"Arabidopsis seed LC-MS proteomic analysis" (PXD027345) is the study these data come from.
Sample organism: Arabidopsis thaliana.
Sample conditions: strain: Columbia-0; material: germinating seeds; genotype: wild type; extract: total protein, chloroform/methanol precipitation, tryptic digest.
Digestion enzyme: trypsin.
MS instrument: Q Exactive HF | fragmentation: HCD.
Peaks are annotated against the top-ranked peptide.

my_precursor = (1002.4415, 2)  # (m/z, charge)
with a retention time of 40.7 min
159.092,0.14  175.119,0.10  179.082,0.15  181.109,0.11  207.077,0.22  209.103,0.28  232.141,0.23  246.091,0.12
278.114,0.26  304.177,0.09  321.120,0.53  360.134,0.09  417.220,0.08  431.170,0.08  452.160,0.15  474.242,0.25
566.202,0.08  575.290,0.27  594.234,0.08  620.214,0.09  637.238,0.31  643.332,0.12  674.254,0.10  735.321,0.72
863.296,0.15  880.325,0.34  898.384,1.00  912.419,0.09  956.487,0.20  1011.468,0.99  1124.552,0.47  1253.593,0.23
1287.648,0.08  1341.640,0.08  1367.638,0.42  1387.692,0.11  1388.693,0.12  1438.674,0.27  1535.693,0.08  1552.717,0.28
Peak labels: 175.119 y1; 232.141 y2; 417.220 y4; 474.242 y5; 575.290 y6; 735.321 y7; 898.384 y8; 1011.468 y9; 1124.552 y10; 1253.593 y11; 1367.638 y12; 1438.674 y13; 1552.717 y14; 207.077 b1; 321.120 b2; 452.160 b3; 566.202 b4; 637.238 b5; 880.325 b7; 1535.693 y14-NH3; 620.214 b5-NH3; 863.296 b7-NH3; 179.082 a1; 246.091 int. NM; 360.134 int. NMN; 431.170 int. NMNA
Leading candidate: [Carbamyl]-YNMNANEILYC[Carbamidomethyl]TGGQGR (85%)
Modified residues: carbamylation on the N-terminus and carbamidomethylation on C11
Formula: C82H126N26O29S2
Precursor mass error: +2.9 ppm
Intensity explained: 81%
Cleavages seen: 15 of 16
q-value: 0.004
Neutral mass: 2002.868 Da
Stretches of unproven order: G14-Q15